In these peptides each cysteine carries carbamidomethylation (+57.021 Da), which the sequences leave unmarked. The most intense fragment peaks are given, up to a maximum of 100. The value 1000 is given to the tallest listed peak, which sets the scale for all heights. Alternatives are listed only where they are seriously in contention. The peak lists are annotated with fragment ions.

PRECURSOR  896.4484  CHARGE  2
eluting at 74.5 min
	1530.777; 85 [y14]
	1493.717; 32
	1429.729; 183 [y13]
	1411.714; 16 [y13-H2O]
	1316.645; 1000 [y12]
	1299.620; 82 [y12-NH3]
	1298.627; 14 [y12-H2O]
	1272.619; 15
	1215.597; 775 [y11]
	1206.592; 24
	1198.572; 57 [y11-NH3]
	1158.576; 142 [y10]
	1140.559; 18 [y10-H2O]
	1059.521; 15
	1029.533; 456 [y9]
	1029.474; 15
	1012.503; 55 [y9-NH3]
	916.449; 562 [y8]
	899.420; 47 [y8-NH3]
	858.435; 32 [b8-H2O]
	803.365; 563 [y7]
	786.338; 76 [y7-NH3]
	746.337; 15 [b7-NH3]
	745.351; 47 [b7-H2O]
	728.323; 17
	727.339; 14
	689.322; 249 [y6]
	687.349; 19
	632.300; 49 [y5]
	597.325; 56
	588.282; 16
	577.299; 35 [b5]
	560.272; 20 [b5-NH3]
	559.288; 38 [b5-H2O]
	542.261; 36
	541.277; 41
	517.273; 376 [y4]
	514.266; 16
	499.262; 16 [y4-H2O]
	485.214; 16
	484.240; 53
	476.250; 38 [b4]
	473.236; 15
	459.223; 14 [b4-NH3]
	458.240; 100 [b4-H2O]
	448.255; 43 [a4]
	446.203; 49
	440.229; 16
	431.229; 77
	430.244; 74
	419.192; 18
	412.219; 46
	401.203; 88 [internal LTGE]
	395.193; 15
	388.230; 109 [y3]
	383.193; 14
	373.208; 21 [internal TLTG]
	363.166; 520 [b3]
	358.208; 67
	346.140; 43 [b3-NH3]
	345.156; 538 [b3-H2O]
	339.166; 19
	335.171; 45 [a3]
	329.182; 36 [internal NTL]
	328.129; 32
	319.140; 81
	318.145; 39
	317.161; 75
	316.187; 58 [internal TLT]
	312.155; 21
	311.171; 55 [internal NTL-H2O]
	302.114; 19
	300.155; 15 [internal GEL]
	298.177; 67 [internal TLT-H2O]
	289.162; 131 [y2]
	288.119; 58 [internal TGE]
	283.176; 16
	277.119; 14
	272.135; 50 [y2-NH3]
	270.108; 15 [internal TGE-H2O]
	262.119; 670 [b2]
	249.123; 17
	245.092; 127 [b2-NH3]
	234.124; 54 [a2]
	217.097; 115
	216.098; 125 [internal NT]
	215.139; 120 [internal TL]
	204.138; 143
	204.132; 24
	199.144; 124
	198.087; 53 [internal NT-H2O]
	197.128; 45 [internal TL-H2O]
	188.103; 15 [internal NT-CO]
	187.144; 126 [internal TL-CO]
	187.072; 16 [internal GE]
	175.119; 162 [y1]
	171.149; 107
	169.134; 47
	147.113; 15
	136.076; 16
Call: FNTLTGELLNGDEVNR, very high, 99%
Monoisotopic mass: 1790.8799 Da; Intensity explained: 83%; Backbone bonds with an ion: 14 of 15; Precursor neutral mass: 1790.882 Da; Order not fixed by the main ion series: F1-N2

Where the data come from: The enzyme used for digestion was trypsin. Instrument used: Q Exactive.